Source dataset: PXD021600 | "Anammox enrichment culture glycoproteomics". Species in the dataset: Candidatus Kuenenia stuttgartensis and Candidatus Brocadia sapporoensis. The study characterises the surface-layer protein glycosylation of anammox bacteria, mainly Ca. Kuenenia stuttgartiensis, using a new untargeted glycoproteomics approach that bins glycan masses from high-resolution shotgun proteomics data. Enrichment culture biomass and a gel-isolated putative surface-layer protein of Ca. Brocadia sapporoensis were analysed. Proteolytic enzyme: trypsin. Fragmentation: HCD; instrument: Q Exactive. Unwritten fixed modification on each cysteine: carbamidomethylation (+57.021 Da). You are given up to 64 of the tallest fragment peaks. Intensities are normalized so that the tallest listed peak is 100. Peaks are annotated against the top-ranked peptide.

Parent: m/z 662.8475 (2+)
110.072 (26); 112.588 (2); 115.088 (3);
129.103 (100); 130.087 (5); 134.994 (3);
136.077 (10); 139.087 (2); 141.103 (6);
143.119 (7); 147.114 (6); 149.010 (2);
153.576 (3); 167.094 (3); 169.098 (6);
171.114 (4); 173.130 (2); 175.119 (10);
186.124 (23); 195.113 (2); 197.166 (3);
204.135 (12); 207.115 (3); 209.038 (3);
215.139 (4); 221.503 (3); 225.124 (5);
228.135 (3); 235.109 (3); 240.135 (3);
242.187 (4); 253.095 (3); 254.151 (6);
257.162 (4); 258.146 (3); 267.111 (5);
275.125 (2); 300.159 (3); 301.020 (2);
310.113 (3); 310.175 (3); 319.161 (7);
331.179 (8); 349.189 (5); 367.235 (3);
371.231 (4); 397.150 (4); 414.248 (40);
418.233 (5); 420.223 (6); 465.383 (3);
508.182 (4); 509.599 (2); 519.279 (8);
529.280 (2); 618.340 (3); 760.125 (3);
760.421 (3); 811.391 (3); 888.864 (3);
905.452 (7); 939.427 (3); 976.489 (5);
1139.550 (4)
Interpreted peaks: 129.103 [y1-H2O], 130.087 [y1-NH3], 136.077 [Y immonium], 147.114 [y1], 169.098 [b2-NH3], 186.124 [b2], 204.135 [y2], 319.161 [y3], 331.179 [b3-H2O], 349.189 [b3], 418.233 [y4], 420.223 [b4], 519.279 [y5], 618.340 [y6], 905.452 [y9], 976.489 [y10], 1139.550 [y11]
Best match: GKYAGTEVTVDGK, probability 99%
Modifications: none; Calculated monoisotopic mass: 1323.6670 Da; Precursor error: +10.1 ppm; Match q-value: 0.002; Neutral mass: 1323.680 Da; Peptide ends: one end was not made by the enzyme; Residues whose order the peaks leave open: G1-K2, G5-E7